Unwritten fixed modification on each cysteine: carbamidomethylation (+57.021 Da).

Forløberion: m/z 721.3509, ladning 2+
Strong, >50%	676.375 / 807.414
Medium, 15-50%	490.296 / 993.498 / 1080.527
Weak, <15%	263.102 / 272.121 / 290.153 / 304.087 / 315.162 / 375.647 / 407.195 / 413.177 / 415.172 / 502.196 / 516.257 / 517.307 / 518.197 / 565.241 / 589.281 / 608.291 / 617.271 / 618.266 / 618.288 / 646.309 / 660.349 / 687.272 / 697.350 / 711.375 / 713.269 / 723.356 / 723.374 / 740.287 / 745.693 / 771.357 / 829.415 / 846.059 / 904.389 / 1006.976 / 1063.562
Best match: FDVSWMWTTIR
How sure: very strong, 99%
Mods: none
Monoisotopic mass: 1440.6860 Da
Share of listed intensity explained: 53%
Bonds covered: 6 of 10
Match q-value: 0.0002
Observed mass: 1440.687 Da
Order not shown by the fragments: F1-D2, T8-R11
Assignments: 263.102 = b2; 490.296 = y4; 617.271 = b5-18; 676.375 = y5; 807.414 = y6; 993.498 = y7; 1080.527 = y8

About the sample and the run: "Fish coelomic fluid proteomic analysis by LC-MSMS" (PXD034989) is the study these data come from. The study characterises the proteome of rainbow trout coelomic fluid and looks for proteins that explain why salmonid eggs stay viable after ovulation. Coelomic fluid from three salmonid species was compared with ovarian fluid from non-salmonid fishes. Rainbow trout coelomic fluid was also fractionated by gel filtration and anion exchange, and the fractions that preserved egg viability were analysed. Proteins were subjected to digestion with trypsin. Spectrometer: timsTOF Pro.